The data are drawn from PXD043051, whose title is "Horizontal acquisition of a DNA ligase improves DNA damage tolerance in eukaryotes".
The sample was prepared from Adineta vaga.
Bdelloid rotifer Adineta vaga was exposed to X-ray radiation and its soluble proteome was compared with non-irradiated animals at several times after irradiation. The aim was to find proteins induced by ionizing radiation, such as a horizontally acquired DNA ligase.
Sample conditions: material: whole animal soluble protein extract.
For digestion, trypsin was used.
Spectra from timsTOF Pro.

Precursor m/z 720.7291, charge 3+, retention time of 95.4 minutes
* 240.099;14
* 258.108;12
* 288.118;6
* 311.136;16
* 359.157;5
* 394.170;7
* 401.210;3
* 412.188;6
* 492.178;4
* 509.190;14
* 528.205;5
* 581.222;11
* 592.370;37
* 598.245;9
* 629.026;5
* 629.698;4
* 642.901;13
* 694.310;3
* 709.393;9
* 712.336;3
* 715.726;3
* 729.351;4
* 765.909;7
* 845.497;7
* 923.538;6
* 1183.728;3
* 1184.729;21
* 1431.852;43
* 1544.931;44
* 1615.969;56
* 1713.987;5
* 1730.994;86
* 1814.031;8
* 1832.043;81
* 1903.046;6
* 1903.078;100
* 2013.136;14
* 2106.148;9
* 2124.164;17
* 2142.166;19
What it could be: {"EQATDALFTPLKETIELLK": 0.99}
Modified residues: none
Formula: C98H162N22O32
Monoisotopic mass: 2159.1726 Da
Cleavages seen: 8 of 18
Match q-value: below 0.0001
Residues whose order the peaks leave open: E1-Q2, F8-T9, P10-K12, E13-K19
Peak assignments: 1903.08 [y17] | 1730.99 [y15] | 1832.04 [y16] | 1615.97 [y14] | 1544.93 [y13] | 1431.85 [y12] | 592.37 [y10++] | 311.14 [b3-H2O] | 240.10 [b2-H2O] | 2013.14 [y18-H2O] | 258.11 [b2] | 598.25 [b6-H2O] | 1814.03 [y16-H2O] | 845.50 [y7] | 412.19 [b4-H2O] | 288.12 [internal-ATD] | 359.16 [internal-ATDA] | 1183.73 [y10]